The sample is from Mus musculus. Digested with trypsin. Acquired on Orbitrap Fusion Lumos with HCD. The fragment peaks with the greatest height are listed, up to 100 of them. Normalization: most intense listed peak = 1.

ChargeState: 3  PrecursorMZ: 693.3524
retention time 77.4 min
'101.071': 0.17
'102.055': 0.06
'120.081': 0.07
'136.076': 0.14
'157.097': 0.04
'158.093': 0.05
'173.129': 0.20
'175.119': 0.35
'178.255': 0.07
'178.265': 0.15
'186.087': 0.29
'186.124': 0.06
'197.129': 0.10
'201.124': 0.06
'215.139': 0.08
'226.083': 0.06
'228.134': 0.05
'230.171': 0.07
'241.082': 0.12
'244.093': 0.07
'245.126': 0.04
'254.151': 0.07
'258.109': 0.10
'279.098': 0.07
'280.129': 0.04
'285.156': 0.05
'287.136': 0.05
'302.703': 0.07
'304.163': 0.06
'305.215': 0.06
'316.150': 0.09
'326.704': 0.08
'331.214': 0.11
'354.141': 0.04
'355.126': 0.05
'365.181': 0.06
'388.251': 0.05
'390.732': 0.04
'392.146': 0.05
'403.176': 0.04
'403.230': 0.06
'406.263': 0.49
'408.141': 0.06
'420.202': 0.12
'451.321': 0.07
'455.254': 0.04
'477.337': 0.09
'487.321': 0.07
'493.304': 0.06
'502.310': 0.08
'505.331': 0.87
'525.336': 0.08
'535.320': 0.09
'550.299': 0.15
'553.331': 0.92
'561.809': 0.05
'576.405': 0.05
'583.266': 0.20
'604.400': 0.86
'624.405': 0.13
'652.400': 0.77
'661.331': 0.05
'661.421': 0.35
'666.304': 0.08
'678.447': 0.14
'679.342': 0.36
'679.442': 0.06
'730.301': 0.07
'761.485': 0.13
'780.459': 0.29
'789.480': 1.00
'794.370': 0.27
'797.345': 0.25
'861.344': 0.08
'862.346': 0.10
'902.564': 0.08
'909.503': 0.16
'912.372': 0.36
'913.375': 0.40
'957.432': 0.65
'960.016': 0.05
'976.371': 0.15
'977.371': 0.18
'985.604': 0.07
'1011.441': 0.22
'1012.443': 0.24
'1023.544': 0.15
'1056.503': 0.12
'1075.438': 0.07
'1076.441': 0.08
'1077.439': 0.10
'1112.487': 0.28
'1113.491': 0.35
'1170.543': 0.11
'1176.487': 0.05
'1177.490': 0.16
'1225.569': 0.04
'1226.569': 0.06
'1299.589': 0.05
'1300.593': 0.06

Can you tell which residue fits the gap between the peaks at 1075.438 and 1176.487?
The step is 101.049; threonine (T) has residue mass 101.048 and matches it.

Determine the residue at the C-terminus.
Arginine, i.e. R.

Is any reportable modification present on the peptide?
Yes, record a TMTpro tag on the N-terminus and oxidation on M11.

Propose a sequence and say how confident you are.
(+304.21)-TVVGQITVDMM(+15.99)YGGMR
Reliability: probable, 90%
Close rivals: (+304.21)-TVVGQITVDM(+15.99)MYGGMR - outside chance, 10%
Too few site-determining ions to place the modification firmly.

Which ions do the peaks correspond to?
- 789.480: b_5
- 505.331: b_2
- 604.400: b_3
- 406.263: b_1
- 913.375: y_8-CH4SO isotope
- 912.372: y_8-CH4SO
- 1113.491: y_10-CH4SO isotope
- 661.421: b_4
- 175.119: y_1
- 1112.487: y_10-CH4SO
- 797.345: y_7-CH4SO
- 1012.443: y_9-CH4SO isotope
- 1011.441: y_9-CH4SO
- 583.266: y_5
- 101.071: imm. Q
- 976.371: y_8
- 136.076: imm. Y
- 761.485: a_5
- 420.202: y_4
- 1077.439: y_9 2nd isotope
- 316.150: internal TVD
- 477.337: a_2
- 902.564: b_6
- 666.304: y_6-CH4SO
- 1076.441: y_9 isotope
- 861.344: y_7
- 1075.438: y_9
- 985.604: b_7-H2O
- 730.301: y_6
- 487.321: b_2-H2O
- 305.215: tag ion
- 158.093: y_1-NH3
- 285.156: internal VGQ
- 576.405: a_3
- 1176.487: y_10
- 403.176: y_4-NH3
- 1225.569: y_11-CH4SO
Likely co-fragmented peptide: (+304.21)-TFVQENVYDEFVER (3+), giving y_2 304.163, y_3 403.230, y_4 550.299, b_2 553.331, b_3 652.400, y_5 679.342, b_4 780.459, y_6 794.370, b_5 909.503, y_7 957.432, b_6 1023.544, y_8 1056.503, y_9 1170.543, y_10 1299.589